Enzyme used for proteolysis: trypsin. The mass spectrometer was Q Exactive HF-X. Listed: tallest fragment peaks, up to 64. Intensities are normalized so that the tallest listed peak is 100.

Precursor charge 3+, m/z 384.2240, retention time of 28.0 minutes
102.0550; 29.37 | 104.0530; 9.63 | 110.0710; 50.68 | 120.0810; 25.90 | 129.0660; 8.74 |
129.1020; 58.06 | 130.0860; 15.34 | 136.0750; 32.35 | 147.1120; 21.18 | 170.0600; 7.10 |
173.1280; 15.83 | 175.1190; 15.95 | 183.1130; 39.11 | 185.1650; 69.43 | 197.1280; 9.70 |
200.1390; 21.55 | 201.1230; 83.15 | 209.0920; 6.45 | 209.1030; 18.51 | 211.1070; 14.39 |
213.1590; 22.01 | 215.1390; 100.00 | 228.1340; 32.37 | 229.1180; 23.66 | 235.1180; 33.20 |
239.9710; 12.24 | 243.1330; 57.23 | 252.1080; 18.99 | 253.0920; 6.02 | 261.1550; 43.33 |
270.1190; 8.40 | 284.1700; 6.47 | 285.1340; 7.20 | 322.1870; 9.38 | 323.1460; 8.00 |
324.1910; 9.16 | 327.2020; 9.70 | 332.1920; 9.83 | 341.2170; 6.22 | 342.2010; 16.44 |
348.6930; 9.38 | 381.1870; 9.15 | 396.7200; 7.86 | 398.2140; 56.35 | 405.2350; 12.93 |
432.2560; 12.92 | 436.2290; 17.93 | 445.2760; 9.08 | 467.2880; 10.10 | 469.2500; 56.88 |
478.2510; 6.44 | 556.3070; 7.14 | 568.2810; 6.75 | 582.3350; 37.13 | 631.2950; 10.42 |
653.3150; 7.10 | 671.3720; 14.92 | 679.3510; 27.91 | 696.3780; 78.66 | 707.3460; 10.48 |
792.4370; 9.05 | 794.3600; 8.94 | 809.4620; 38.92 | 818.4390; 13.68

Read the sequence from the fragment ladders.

Given a precursor m/z of 384.2240 and a charge of 3+, the neutral mass equals 1149.650 Da.

y ions, from the C-terminus, starting at water plus a proton (19.018):
y1 147.1120: +128.0942 = K
y2 261.1550: +114.0430 = N
y3 398.2140: +137.0590 = H
y4 469.2500: +71.0360 = A
y5 582.3350: +113.0850 = L/I
y6 696.3780: +114.0430 = N
y7 809.4620: +113.0840 = L/I
Last y ion to MH+: 341.20 = an unresolved gap

Beginning at a proton (1.007), read the b ions from the N-terminus:
b2 243.1330: +242.1257 = a gap that fits E + L/I, or K + N (order open)
b3 342.2010: +99.0680 = V

Reading, N- to C-terminus: <242.1257>VLNLAHNK (unresolved stretches are given as masses). Leu and Ile weigh the same, so both are written L.

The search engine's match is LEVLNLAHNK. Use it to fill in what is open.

- LE: calculated 242.127, observed 242.1257
Total: 1149.651 Da calculated, 1149.650 Da from the precursor.

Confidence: confident
Peak labels: 147.1120 -> y1, 261.1550 -> y2, 398.2140 -> y3, 469.2500 -> y4, 582.3350 -> y5, 696.3780 -> y6, 348.6930 -> y6++, 809.4620 -> y7, 405.2350 -> y7++, 243.1330 -> b2, 342.2010 -> b3, 129.1020 -> y1-H2O, 130.0860 -> y1-NH3, 381.1870 -> y3-NH3, 679.3510 -> y6-NH3, 792.4370 -> y7-NH3, 396.7200 -> y7-NH3++, 324.1910 -> b3-H2O, 215.1390 -> a2, 185.1650 -> int. VL-CO, 200.1390 -> int. LN-CO, 201.1230 -> int. EV-CO, 209.1030 -> int. AH, 211.1070 -> int. EV-H2O, 213.1590 -> int. VL, 228.1340 -> int. LN, 229.1180 -> int. EV, 252.1080 -> int. HN, 322.1870 -> int. LAH, 323.1460 -> int. AHN, 327.2020 -> int. VLN, 341.2170 -> int. LNL, 436.2290 -> int. NLAH, 102.0550 -> imm(E), 110.0710 -> imm(H)